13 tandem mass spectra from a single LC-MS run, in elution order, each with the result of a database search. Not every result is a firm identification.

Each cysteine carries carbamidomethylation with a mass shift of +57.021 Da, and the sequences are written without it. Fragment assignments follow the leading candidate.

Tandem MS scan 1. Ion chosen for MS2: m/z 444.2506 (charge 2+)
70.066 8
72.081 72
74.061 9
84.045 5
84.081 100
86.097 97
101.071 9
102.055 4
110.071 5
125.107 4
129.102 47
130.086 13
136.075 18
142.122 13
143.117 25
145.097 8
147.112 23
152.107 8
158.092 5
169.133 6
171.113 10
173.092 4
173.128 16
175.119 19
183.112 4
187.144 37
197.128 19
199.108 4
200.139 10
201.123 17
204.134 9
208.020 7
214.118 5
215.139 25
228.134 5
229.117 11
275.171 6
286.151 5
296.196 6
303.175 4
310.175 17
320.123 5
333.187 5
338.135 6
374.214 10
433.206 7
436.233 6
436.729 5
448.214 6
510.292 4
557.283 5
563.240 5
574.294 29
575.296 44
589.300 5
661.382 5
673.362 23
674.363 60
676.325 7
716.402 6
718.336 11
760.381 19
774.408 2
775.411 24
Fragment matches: 175.119 y1, 303.175 y2, 374.214 y3, 574.294 y5, 673.362 y6, 774.408 y7, 215.139 b2, 158.092 y1-NH3, 286.151 y2-NH3, 197.128 b2-H2O, 296.196 b3-H2O, 187.144 a2, 72.081 V immonium, 74.061 T immonium, 84.045 E-H2O immonium, 86.097 L/I immonium, 101.071 Q immonium, 102.055 E immonium
Best match: LTVEAAQR
Confidence: probable

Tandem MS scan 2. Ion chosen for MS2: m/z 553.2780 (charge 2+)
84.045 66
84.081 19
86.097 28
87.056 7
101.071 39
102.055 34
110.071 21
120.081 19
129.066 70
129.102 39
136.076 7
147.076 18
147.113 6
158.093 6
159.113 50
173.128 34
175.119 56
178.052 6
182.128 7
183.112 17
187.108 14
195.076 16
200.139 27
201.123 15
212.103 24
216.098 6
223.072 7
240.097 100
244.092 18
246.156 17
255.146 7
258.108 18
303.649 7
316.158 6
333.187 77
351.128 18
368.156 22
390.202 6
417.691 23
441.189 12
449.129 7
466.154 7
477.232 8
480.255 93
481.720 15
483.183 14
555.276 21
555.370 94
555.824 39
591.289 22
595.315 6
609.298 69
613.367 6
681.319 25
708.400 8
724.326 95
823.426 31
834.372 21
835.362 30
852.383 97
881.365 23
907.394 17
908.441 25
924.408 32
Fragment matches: 175.119 y1, 246.156 y2, 333.187 y3, 201.123 b2, 158.093 y1-NH3, 316.158 y3-NH3, 183.112 b2-H2O, 173.128 a2, 84.045 E-H2O immonium, 86.097 L/I immonium, 102.055 E immonium
Best match: TVDASGLESAR
Confidence: uncertain

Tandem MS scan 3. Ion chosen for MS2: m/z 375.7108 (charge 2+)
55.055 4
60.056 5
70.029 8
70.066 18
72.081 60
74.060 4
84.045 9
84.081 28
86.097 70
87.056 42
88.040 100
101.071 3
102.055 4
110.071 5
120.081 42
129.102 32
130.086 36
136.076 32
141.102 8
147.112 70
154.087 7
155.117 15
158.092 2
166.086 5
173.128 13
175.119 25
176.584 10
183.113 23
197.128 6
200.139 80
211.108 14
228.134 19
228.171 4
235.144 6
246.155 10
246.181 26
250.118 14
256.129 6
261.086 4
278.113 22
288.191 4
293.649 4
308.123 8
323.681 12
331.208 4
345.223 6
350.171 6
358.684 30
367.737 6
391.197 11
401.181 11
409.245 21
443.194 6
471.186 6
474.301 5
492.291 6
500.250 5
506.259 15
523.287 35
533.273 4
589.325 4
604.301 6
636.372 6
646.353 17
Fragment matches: no assignments
Best match: unknown

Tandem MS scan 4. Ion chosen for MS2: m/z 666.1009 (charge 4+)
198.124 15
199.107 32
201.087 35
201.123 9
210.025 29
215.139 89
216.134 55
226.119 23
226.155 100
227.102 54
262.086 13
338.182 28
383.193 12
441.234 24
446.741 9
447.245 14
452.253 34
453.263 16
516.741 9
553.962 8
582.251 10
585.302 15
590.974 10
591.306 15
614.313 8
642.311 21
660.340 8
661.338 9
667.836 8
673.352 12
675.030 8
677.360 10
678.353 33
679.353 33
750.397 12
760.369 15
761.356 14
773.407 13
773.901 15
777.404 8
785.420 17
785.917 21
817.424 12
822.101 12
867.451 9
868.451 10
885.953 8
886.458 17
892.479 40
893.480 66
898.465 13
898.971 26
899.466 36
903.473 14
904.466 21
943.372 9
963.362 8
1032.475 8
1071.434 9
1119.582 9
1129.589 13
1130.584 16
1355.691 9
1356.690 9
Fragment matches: no assignments
Best match: no reliable match

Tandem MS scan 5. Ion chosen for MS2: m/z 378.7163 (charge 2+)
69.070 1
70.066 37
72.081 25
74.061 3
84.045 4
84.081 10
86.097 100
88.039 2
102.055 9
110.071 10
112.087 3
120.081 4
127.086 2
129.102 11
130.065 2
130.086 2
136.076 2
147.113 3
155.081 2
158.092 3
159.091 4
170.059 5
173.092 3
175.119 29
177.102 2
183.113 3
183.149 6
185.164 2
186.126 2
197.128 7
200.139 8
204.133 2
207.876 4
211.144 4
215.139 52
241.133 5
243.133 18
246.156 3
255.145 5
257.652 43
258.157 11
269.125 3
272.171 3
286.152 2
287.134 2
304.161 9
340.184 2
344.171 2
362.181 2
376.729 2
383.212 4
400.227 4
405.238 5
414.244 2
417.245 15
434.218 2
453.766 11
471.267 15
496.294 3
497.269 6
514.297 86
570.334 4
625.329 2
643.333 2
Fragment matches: no assignments
Best match: no confident match

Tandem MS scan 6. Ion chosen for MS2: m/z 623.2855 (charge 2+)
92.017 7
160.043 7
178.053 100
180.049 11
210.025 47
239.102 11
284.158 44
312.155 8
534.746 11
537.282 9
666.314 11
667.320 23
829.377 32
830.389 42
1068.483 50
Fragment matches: no assignments
Best match: unidentified

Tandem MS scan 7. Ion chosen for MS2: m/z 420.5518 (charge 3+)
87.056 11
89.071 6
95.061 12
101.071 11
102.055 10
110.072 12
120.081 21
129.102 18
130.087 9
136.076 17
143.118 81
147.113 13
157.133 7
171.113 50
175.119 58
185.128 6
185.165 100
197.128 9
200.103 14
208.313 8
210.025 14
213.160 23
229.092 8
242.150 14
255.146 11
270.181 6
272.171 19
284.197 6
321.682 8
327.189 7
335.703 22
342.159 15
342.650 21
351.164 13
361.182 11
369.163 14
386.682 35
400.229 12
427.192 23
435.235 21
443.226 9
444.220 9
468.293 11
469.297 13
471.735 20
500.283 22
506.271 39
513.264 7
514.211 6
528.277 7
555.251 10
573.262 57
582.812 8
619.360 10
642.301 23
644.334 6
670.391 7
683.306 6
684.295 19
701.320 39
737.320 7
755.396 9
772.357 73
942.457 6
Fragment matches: no assignments
Best match: unidentified
Several fragments fit a peptide of similar m/z: KPGETELAYPR, charge 3, m/z 420.89; its peaks: 175.119 y1, 272.171 y2, 435.235 y3, 506.271 y4, 513.264 b5, 619.360 y5, 755.396 b7

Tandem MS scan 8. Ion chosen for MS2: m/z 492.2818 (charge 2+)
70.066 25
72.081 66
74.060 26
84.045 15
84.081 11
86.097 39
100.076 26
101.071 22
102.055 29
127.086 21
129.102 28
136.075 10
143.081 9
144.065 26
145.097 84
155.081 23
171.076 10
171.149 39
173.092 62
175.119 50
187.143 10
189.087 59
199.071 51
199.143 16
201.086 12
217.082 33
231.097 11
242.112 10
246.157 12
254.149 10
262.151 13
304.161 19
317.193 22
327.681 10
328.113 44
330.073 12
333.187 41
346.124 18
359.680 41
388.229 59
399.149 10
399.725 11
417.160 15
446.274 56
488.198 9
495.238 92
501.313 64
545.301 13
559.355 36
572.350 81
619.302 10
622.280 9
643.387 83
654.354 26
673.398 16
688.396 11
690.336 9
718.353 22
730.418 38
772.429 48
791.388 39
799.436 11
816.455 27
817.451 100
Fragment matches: no assignments
Best match: not identified

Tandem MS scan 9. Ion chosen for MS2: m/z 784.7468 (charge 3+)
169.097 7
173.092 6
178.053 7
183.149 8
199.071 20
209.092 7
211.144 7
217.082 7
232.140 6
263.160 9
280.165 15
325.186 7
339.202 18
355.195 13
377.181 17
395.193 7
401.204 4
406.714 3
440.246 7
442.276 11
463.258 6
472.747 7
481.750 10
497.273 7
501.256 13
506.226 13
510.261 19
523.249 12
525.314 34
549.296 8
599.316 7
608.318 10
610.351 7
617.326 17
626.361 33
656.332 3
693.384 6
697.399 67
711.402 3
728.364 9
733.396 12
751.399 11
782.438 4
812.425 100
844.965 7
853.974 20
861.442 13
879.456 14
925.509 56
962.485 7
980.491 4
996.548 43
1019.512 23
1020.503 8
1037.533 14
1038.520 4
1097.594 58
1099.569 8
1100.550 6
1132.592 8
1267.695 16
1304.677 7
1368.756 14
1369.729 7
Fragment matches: no assignments
Best match: unassigned

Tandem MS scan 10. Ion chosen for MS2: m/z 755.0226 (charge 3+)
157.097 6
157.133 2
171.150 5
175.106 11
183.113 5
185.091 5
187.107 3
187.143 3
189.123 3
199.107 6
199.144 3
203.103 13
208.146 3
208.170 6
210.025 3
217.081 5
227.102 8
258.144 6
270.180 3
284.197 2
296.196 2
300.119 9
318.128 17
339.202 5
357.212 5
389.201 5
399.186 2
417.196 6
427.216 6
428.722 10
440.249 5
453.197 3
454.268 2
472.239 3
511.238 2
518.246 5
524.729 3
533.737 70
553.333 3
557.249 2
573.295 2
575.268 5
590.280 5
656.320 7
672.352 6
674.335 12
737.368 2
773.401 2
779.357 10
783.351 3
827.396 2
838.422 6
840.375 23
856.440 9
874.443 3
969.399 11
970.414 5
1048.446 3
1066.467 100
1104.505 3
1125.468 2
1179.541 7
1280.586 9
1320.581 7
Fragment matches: no assignments
Best match: no peptide assigned

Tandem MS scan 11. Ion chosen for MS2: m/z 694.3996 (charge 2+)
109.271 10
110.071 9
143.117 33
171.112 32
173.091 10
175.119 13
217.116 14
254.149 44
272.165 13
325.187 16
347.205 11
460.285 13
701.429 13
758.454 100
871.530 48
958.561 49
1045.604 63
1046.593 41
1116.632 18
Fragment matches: no assignments
Best match: not identified

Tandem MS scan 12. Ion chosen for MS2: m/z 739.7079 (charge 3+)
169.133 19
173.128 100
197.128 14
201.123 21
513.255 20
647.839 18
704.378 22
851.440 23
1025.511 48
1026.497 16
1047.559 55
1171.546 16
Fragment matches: 851.440 y7, 1047.559 y9, 201.123 b2, 173.128 a2, 169.133 internal PV-CO, 197.128 internal PV
Best match: TVEDFAHAEVAPVIGELYEK
Confidence: uncertain

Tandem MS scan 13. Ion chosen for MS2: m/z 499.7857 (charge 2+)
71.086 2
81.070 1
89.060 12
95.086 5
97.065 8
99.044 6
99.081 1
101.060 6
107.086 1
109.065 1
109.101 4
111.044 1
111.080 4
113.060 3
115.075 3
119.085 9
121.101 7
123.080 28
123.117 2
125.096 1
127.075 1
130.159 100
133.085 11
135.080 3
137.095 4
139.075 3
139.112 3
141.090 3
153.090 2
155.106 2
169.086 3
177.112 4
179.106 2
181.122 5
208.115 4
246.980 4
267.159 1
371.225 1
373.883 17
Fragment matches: no assignments
Best match: not identified

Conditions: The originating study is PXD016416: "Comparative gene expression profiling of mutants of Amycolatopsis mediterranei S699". The biological source of the sample is Amycolatopsis mediterranei S699. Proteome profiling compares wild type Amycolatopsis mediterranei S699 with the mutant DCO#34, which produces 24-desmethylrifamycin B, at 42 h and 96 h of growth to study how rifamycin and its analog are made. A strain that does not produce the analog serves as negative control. Experimental condition: material: cells. Cleavage enzyme: trypsin. Mass spectrometer: Q Exactive.